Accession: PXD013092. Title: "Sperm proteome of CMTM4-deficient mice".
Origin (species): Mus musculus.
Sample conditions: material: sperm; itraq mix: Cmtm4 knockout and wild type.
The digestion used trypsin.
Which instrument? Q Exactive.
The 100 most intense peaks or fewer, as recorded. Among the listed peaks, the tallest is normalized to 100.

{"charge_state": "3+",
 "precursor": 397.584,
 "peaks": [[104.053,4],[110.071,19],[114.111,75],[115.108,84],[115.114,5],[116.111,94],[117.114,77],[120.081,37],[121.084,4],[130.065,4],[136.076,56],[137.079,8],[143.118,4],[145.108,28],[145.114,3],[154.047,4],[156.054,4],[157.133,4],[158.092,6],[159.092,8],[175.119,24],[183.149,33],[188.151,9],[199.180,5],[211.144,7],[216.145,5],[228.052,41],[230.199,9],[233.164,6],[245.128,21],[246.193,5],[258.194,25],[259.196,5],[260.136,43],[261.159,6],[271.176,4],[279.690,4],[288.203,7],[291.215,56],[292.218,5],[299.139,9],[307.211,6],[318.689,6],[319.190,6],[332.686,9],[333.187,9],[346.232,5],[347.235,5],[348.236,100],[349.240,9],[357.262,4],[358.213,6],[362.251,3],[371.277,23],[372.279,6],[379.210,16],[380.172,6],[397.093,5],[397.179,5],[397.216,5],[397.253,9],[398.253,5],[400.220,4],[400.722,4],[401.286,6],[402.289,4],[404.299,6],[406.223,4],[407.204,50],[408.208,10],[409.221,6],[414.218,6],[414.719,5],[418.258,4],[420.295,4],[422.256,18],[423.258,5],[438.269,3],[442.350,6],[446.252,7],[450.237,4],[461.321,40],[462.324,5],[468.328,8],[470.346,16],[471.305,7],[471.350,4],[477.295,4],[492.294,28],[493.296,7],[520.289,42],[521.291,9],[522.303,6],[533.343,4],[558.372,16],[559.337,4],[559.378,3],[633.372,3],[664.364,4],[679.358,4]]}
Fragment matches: {"291.22": "y(1)", "348.24": "y(2)", "461.32": "y(3)", "558.37": "y(4)", "279.69": "y(4)^2", "260.14": "b(1)", "407.20": "b(2)", "520.29": "b(3)", "633.37": "b(4)", "271.18": "y(4)-NH3^2", "379.21": "a(2)", "492.29": "a(3)", "183.15": "internal IP-CO", "211.14": "internal IP", "233.16": "internal FL-CO", "261.16": "internal FL", "120.08": "immonium F", "145.11": "tag ion", "114.11": "reporter", "115.11": "reporter", "115.11": "reporter", "116.11": "reporter", "117.11": "reporter", "121.08": "immonium F iso1", "292.22": "y(1) iso1", "349.24": "y(2) iso1", "408.21": "b(2) iso1", "462.32": "y(3) iso1", "493.30": "a(3) iso1", "521.29": "b(3) iso1", "559.38": "y(4) iso1"}
Putative peptide: (+144.10)-DFLIPIGK(+144.10) 0.99
Molecular formula: C52[13C]6H95N11[15N]2O13 | Intensity explained: 62% | Backbone bonds with an ion: 7 of 7 | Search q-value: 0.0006 | Taxon: Mus musculus | Stretches of unproven order: none